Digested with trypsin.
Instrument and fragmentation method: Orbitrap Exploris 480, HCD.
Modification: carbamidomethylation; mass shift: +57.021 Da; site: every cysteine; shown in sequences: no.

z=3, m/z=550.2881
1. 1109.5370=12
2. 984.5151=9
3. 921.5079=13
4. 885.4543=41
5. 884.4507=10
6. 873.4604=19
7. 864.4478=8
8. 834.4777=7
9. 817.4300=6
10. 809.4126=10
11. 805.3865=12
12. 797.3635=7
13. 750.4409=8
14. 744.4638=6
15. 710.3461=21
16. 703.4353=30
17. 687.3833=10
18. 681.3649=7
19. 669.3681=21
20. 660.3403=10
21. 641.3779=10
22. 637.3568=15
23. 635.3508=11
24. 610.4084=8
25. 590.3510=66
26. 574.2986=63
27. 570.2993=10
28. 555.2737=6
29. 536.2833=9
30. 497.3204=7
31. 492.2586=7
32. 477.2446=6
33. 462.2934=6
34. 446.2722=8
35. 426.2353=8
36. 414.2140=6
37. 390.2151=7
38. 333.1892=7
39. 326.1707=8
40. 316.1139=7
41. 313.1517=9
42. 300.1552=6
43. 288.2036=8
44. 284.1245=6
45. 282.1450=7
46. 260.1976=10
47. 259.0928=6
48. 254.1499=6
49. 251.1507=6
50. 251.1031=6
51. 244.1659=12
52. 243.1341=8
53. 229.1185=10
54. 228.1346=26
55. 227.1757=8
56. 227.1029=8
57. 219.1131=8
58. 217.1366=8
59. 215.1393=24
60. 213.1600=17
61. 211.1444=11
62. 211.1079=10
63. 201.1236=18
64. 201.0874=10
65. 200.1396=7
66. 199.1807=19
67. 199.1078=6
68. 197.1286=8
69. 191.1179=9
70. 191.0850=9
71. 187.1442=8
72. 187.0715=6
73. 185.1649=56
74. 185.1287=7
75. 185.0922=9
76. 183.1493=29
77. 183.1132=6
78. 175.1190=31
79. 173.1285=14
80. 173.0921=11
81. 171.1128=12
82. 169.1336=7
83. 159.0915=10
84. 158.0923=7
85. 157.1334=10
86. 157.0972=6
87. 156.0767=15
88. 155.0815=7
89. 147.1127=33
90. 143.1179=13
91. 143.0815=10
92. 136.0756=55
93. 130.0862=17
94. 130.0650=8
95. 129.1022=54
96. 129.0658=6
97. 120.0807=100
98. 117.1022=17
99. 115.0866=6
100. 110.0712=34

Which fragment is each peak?
147.11 y1+ +K, 260.20 y2+ +I, 462.29 y4+ +TT, 590.35 y6+ +GA, 703.44 y7+ +L, 834.48 y8+ +M, 921.51 y9+ +S, 201.09 b2+ +EA, 300.16 b3+ +V, 129.10 y1-H2O+, 130.09 y1-NH3+, 282.15 b3-H2O+, 797.36 b8-H2O+, 173.09 a2+

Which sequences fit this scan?
EAVEEGISMLGATTIK
Est. probability: 99%